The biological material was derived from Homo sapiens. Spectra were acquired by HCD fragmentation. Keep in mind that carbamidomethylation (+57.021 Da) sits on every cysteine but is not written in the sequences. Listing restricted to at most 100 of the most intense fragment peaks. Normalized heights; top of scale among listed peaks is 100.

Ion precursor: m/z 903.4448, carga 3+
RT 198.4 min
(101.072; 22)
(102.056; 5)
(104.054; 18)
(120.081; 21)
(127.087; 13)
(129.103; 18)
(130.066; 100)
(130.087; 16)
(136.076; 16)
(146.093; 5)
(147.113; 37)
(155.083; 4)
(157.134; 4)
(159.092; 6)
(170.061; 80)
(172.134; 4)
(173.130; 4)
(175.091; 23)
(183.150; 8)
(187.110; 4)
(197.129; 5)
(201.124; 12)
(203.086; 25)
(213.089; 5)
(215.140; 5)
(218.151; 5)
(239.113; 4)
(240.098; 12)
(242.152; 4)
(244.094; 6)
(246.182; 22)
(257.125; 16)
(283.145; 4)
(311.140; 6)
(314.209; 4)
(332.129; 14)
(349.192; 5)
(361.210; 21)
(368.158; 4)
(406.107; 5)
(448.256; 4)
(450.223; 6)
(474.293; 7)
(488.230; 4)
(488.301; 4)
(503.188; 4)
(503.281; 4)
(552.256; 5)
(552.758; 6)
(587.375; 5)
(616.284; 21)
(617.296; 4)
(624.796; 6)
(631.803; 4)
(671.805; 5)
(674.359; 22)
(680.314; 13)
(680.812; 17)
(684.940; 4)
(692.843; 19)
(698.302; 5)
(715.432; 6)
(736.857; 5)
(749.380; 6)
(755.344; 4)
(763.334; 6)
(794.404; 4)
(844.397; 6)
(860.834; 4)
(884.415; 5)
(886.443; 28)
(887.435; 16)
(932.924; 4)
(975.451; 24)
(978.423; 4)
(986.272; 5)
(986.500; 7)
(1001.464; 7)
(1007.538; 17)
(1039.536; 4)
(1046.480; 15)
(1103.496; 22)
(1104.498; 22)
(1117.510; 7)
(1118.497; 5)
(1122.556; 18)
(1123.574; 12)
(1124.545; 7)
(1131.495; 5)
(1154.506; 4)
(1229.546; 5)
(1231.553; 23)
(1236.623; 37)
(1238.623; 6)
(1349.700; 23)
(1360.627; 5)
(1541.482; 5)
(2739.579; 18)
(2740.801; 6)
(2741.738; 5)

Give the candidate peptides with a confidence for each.
MAEIRDQMQQQLNDYEQLLDVK (prob. 99%)

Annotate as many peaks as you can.
y1 (147.11), y2 (246.18), y3 (361.21), y4 (474.29), y5 (587.38), y6 (715.43), y8 (1007.54), y9 (1122.56), y10 (1236.62), y11 (1349.70), b2 (203.09), b3 (332.13), b7 (844.40), b8 (975.45), b8++ (488.23), b9 (1103.50), b9++ (552.26), b10 (1231.55), b10++ (616.28), b11++ (680.31), b12++ (736.86), b15++ (932.92), y1-H2O (129.10), y1-NH3 (130.09), y13-H2O++ (794.40), b11-NH3++ (671.81), a2 (175.09), imm Q (101.07), imm E (102.06), imm M (104.05), imm Y (136.08), b9++ isotope (552.76), b11++ isotope (680.81), b9 isotope (1104.50)

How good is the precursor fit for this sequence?
The calculated value is m/z 903.4388, and the resulting error is +6.6 ppm.

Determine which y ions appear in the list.
y1, y2, y3, y4, y5, y6, y8, y9, y10 and y11.

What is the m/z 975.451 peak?
The peak at m/z 975.451 is assigned to b8, which represents the first 8 residues (MAEIRDQM), charge 1+.

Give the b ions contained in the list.
b2, b3, b7, b8, b9, b10, b11, b12 and b15.